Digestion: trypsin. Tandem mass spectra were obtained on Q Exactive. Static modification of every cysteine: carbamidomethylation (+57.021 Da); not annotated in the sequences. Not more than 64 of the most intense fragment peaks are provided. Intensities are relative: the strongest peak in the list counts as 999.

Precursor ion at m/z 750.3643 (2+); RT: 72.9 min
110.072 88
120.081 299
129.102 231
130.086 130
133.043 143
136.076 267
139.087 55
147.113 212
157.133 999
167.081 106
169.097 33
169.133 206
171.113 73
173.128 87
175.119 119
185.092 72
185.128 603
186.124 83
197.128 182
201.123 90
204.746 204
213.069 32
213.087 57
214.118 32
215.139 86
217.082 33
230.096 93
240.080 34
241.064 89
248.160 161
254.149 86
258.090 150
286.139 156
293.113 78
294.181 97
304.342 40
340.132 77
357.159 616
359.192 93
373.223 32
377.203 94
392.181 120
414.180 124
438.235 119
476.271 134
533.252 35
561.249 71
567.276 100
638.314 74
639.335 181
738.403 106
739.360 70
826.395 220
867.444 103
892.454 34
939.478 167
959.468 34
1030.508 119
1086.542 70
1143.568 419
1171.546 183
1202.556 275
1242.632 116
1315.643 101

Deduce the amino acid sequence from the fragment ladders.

The neutral mass of the precursor (m/z 750.3643, 2+) is 1498.714 Da.

Beginning at water plus a proton (19.018), read the y ions from the C-terminus:
y1 147.113: +128.095 = K
y2 294.181: +147.068 = F
y4 438.235: +144.054 = a gap that fits G + S (order open)
y5 567.276: +129.041 = E
y6 638.314: +71.038 = A
y7 739.360: +101.046 = T
y8 826.395: +87.035 = S
y9 939.478: +113.083 = L/I
y10 1086.542: +147.064 = F
y11 1143.568: +57.026 = G
y12 1242.632: +99.064 = V
Remaining mass between the last y ion and MH+: 257.09 = a gap that fits C(+57.02) + P, or E + Q (order open)

b series (read from the N-terminus; start 1.007, a proton):
b2 258.090: +257.083 = a gap that fits C(+57.02) + P, or E + Q (order open)
b3 357.159: +99.069 = V
b4 414.180: +57.021 = G
b5 561.249: +147.069 = F

Reading, N- to C-terminus: (257.083 Da)VGFLSTAE(144.054 Da)FK (unresolved stretches are given as masses). I and L are not distinguished.

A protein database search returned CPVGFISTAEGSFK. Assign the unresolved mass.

C[Carbamidomethyl]P weighs 257.083, for the gap of 257.083.
GS weighs 144.053, for the gap of 144.054.
The whole peptide comes to 1498.713 Da, against 1498.714 measured.

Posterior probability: 99%
Marked peaks: 120.081 (immonium F) | 129.102 (y1-18) | 130.086 (y1-17) | 133.043 (a1) | 147.113 (y1) | 230.096 (a2) | 240.080 (b2-18) | 254.149 (int PVG) | 258.090 (b2) | 294.181 (y2) | 357.159 (b3) | 414.180 (b4) | 438.235 (y4) | 533.252 (a5) | 561.249 (b5) | 567.276 (y5) | 638.314 (y6) | 739.360 (y7) | 826.395 (y8) | 939.478 (y9) | 1086.542 (y10) | 1143.568 (y11) | 1242.632 (y12)